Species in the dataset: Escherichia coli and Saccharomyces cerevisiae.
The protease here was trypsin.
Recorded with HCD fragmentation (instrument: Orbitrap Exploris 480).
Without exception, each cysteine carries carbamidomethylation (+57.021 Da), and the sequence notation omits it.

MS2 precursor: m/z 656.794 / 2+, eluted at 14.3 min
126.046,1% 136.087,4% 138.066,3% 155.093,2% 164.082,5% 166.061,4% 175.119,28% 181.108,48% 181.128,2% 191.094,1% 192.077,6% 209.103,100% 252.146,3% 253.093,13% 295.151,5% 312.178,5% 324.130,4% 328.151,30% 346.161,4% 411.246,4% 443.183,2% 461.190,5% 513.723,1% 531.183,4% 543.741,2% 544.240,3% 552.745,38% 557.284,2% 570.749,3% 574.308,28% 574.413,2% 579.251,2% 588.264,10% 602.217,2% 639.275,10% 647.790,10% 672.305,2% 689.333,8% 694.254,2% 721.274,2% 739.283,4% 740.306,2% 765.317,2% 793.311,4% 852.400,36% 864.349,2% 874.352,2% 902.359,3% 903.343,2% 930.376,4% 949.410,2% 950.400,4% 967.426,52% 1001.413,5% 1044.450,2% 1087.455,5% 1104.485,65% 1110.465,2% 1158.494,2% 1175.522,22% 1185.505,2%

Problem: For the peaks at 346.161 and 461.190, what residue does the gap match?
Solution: Peak-to-peak difference 115.029; matches aspartate (D), residue mass 115.027.

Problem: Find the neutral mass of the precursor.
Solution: 1311.573 Da, calculated as (m/z − 1.00728) × 2.

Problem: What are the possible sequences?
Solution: {"HAHDYDYVHR": "99%"}

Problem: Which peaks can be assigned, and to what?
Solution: 175.119 = y1 | 181.108 = a2 | 191.094 = b2-H2O | 209.103 = b2 | 253.093 = HD internal | 295.151 = y2-NH3 | 312.178 = y2 | 324.130 = AHD internal | 328.151 = b3-H2O | 346.161 = b3 | 411.246 = y3 | 461.190 = b4 | 531.183 = HDYD internal | 543.741 = y8-H2O^2+ | 552.745 = y8^2+ | 557.284 = y4-NH3 | 574.308 = y4 | 588.264 = y9^2+ | 647.790 = p-H2O^2+ | 672.305 = y5-NH3 | 689.333 = y5 | 721.274 = b6-H2O | 739.283 = b6 | 852.400 = y6 | 949.410 = y7-H2O | 950.400 = y7-NH3 | 967.426 = y7 | 1001.413 = b8 | 1087.455 = y8-NH3 | 1104.485 = y8 | 1158.494 = y9-NH3 | 1175.522 = y9

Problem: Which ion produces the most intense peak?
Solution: m/z 209.103 is b2: the first 2 residues (HA), charge 1+.

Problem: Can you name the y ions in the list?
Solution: y1, y2, y3, y4, y5, y6, y7, y8 and y9.